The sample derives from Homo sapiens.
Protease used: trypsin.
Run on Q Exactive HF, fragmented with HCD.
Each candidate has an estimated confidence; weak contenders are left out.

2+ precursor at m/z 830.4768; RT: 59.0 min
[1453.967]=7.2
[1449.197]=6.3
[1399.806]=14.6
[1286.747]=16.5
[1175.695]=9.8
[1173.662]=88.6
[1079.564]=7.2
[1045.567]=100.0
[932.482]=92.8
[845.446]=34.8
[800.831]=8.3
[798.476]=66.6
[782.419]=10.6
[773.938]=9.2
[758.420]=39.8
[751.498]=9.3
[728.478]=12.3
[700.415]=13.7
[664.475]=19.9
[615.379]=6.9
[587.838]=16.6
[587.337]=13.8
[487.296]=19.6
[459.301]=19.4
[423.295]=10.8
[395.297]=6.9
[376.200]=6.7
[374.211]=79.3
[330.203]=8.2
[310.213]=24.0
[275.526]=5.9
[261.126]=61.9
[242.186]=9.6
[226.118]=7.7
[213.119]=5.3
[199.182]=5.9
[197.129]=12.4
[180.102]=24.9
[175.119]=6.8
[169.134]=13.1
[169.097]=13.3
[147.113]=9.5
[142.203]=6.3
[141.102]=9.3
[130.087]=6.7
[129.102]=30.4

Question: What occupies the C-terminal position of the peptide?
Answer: Arginine, R.

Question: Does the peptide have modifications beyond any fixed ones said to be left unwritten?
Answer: Yes. Mods: oxidation on M2.

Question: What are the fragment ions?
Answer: 141.102 [int PA-CO], 169.097 [int PA], 175.119 [y1], 197.129 [b2-CH4SO], 242.186 [int IK], 261.126 [b2], 310.213 [b3-CH4SO], 374.211 [b3], 376.200 [y3], 423.295 [b4-CH4SO], 459.301 [a4], 487.296 [b4], 587.337 [y11^2+], 587.838 [y11^2+ iso1], 615.379 [b5], 664.475 [b6-CH4SO], 700.415 [y13^2+], 728.478 [b6], 758.420 [y7], 773.938 [y14^2+], 798.476 [b7-NH3], 845.446 [y8], 932.482 [y9], 1045.567 [y10], 1173.662 [y11], 1286.747 [y12], 1399.806 [y13]

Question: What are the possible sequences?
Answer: IM(ox)LIKLSSPATLNSR
Confidence in the match: firm

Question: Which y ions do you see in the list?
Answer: y1, y3, y7, y8, y9, y10, y11, y12, y13 and y14.

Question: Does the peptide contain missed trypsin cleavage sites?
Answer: 1 left uncut: after K5.

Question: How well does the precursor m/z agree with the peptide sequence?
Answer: +0.1 ppm, based on a calculated m/z of 830.4767.

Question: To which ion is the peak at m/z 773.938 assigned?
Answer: The signal at m/z 773.938 corresponds to y14^2+, namely the last 14 residues (MLIKLSSPATLNSR), charge 2+.